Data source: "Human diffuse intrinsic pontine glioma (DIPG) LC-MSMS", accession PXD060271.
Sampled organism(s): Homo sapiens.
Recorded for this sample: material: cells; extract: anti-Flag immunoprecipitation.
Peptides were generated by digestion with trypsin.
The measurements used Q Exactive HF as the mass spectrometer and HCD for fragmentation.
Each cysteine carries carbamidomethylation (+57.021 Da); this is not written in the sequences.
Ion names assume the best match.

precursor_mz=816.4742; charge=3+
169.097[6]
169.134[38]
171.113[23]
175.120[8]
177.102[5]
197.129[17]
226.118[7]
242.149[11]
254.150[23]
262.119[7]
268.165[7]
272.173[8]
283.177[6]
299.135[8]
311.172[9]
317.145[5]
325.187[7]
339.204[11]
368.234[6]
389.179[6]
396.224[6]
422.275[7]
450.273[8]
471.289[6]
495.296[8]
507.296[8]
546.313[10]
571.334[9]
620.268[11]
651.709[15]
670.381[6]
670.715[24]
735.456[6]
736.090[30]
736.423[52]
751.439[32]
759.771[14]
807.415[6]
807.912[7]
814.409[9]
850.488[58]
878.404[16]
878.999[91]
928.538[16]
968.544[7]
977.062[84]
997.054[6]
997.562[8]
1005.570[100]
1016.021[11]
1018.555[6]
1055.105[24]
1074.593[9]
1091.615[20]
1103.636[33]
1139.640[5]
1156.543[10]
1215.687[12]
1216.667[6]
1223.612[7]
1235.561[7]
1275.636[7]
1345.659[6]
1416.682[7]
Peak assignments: 169.097 int(AP), 169.134 int(PV-CO), 171.113 b2, 175.120 y1, 197.129 int(PV), 226.118 int(GAP), 242.149 b3, 254.150 int(PVG), 268.165 int(APV), 272.173 y2, 311.172 int(GPVG), 325.187 int(APVG), 339.204 b4, 368.234 y6^2, 450.273 int(PVGPV), 495.296 b6, 507.296 int(PVGPVG), 546.313 y10^2, 735.456 y6, 736.090 y22^3, 736.423 y22^3 M+1, 751.439 y14^2, 759.771 y23^3, 850.488 y16^2, 878.999 y17^2, 928.538 y18^2, 968.544 y19-NH3^2, 977.062 y19^2, 997.054 y20-NH3^2, 997.562 y20-NH3^2 M+1, 1005.570 y20^2, 1055.105 y21^2, 1074.593 y10-NH3, 1091.615 y10, 1103.636 y22^2
Shortlist:
1) VAAPVGPVGPTPTVLPMGAPVPR[Methyl]PR | 0.85
2) none of these | 0.15
Modified residues: methylation on R23; Calculated monoisotopic mass: 2446.3883 Da; Mass error: +5.1 ppm; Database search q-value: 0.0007; Source protein: Splicing factor 3B subunit 2 (SF3B2, Q13435); Location: 223-247; Measured neutral mass: 2446.401 Da